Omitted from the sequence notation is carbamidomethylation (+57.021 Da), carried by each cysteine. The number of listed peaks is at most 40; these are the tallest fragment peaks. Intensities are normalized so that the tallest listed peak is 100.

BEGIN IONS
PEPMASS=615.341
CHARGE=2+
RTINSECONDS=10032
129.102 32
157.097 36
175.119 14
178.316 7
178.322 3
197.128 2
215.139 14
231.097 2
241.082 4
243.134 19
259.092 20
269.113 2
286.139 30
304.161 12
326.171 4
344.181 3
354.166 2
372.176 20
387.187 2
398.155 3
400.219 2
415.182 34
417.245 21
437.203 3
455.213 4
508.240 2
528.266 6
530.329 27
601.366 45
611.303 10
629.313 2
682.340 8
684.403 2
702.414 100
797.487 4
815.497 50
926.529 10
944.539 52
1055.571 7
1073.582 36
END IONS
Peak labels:
- y4, 530.329
- y3, 417.245
- b3, 372.176
- b2, 259.092
- y1, 175.119
- y2, 304.161
- b6-18, 682.340
- b2-18, 241.082
- a3, 344.181
- y3-17, 400.219
- a2, 231.097
- b3-18, 354.166
Call: EELLSQIIER (confidence 50%) or EELLSQILER (confidence 50%)
The sequence fits with Ile and with Leu.
Measured neutral mass: 1228.667 Da

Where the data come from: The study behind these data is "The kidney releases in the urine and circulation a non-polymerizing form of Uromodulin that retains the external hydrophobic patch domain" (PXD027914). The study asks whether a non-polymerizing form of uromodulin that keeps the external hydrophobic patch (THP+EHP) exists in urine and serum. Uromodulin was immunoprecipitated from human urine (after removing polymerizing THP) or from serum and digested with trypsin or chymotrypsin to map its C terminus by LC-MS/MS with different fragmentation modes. Conditions of this sample: organism: Homo sapiens; method: Orbitrap Fusion Lumos, trypsin digest, EThcD. Proteolysis was carried out with trypsin. The experiment used HCD for fragmentation.